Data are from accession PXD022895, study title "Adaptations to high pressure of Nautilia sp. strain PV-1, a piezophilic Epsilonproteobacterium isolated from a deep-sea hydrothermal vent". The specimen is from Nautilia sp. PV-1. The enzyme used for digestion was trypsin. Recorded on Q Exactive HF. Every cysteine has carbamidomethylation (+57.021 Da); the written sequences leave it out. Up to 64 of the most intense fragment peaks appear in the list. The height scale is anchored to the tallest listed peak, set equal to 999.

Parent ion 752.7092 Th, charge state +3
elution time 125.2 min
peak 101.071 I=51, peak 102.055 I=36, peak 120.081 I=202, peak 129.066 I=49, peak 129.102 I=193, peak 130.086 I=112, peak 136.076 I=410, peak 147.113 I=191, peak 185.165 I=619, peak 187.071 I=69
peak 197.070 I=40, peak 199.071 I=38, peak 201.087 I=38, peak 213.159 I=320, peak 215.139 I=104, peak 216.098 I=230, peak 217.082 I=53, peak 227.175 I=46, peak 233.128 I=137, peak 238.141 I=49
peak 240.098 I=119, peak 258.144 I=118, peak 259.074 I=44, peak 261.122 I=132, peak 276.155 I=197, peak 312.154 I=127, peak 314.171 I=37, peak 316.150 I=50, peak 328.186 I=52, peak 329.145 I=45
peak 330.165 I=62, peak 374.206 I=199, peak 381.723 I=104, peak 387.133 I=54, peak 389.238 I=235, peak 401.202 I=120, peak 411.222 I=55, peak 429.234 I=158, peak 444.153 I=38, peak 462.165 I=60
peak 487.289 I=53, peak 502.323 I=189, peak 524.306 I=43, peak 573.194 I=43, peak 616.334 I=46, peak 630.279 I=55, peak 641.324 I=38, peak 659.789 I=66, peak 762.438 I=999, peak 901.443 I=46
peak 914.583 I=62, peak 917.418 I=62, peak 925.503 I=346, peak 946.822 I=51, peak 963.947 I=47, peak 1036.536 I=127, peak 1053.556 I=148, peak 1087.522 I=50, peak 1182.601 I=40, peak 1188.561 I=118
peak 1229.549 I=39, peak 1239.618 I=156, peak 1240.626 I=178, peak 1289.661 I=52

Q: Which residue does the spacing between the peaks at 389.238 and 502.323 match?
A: A difference of 113.085 is observed; it matches leucine or isoleucine (L/I), residue mass 113.084.

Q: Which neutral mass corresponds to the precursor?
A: 2255.106 Da, found by subtracting 1.00728 from the m/z and multiplying the difference by 3.

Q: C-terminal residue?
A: Lysine, i.e. K.

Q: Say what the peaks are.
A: 762.438 [y6]; 185.165 [a2]; 136.076 [Imm-Y]; 925.503 [y7]; 213.159 [b2]; 389.238 [y3]; 374.206 [internal-PYL]; 276.155 [y2]; 129.102 [y1-H2O]; 147.113 [y1]; 502.323 [y4]; 1240.626 [y10 isotope]; 429.234 [b4]; 1239.618 [y10]; 1053.556 [y8]; 233.128 [internal-YP-CO]; 261.122 [internal-YP]; 312.154 [internal-DTL-H2O]; 1036.536 [y8-NH3]; 401.202 [internal-DTLA]; 258.144 [y2-H2O]; 130.086 [y1-NH3]; 381.723 [y6++]; 215.139 [internal-TL]; 187.071 [internal-GE]; 330.165 [internal-DTL]; 462.165 [internal-EQM[+15.9949]G]; 411.222 [b4-H2O]; 217.082 [internal-DT]; 487.289 [internal-PYLL]; 328.186 [b3]; 101.071 [Imm-Q]; 316.150 [internal-VDT]; 616.334 [internal-PYLLE]; 227.175 [internal-LL]; 329.145 [internal-AEQ]; 524.306 [b5-H2O]; 1182.601 [y9]; 201.087 [internal-AE]; 199.071 [internal-DT-H2O]; 314.171 [internal-LAE]; 102.055 [Imm-E]

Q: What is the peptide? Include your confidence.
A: IVDTLAEQM[+15.9949]GEQYPYLLEK - secure, 99%

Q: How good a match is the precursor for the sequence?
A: Taking 752.7083 as the calculated m/z, the error equals +1.2 ppm.

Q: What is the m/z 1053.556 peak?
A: m/z 1053.556 is due to y8, that is, the last 8 residues (QYPYLLEK), charge 1+.

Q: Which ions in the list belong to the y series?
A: y1, y2, y3, y4, y6, y7, y8, y9 and y10.